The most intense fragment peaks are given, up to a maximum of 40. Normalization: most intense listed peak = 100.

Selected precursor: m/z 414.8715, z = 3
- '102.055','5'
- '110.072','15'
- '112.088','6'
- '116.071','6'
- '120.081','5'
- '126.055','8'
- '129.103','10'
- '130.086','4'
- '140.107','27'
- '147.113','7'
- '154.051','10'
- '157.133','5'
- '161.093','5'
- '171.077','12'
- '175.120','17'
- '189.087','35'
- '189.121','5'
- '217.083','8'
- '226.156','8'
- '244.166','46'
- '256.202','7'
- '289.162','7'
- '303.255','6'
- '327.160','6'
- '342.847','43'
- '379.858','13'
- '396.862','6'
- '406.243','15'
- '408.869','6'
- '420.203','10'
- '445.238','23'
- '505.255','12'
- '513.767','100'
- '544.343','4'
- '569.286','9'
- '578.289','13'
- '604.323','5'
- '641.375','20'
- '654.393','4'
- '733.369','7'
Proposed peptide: SEHREK[+56.0262]MNR (0.90)
PTMs: propionylation on K6
Matched intensity: 57%
Backbone bonds with an ion: 8 of 8
Organism: Homo sapiens
Neutral mass: 1241.593 Da
Residues whose order the peaks leave open: none
What each peak is: 102.055 (Imm-E), 110.072 (Imm-H), 112.088 (Imm-R-NH3), 175.120 (y1+), 189.087 (a2+), 217.083 (b2+), 289.162 (y2+), 342.847 (y7+++), 408.869 (prec-H2O+++), 420.203 (y3+), 445.238 (y6++), 505.255 (y7-NH3++), 513.767 (y7++), 569.286 (y8-H2O++), 578.289 (y8++), 604.323 (y4+), 733.369 (y5+)

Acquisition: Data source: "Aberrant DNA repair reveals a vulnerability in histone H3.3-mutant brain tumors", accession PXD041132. Sample: Homo sapiens. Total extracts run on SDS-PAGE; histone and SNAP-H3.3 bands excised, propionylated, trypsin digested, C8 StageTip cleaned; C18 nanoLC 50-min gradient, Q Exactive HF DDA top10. Experimental condition: strain: U2OS; material: cells (histone gel bands from total extract). Digestion of the proteins employed trypsin. Fragmentation by HCD; spectra measured on Q Exactive HF.